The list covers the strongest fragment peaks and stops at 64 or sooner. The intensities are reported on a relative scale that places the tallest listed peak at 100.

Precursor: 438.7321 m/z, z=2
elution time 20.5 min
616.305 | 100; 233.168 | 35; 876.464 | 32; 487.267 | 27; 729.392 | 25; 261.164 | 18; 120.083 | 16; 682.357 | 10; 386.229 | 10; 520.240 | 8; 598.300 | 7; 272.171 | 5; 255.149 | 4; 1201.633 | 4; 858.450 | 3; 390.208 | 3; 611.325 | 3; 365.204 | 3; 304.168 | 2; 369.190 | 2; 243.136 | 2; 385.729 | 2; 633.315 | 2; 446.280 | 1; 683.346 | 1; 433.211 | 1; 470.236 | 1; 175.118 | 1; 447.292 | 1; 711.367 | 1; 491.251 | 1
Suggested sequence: FLETNPR
Match probability: 99%
Next best: none
Modified residues: none
Formula: C39H61N11O12
Explained intensity: 85%
Cleavages seen: 6 of 6
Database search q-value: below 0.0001
Neutral mass: 875.450 Da
Ion assignments: 616.305 [y5], 233.168 [a2], 876.464 [precursor], 487.267 [y4], 729.392 [y6], 261.164 [b2], 120.083 [immonium F], 598.300 [y5-H2O], 272.171 [y2], 255.149 [y2-NH3], 390.208 [b3], 365.204 [y6^2], 369.190 [y3-NH3], 243.136 [int LE], 470.236 [y4-NH3], 175.118 [y1], 711.367 [y6-H2O], 491.251 [b4]

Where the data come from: Cleaved with trypsin.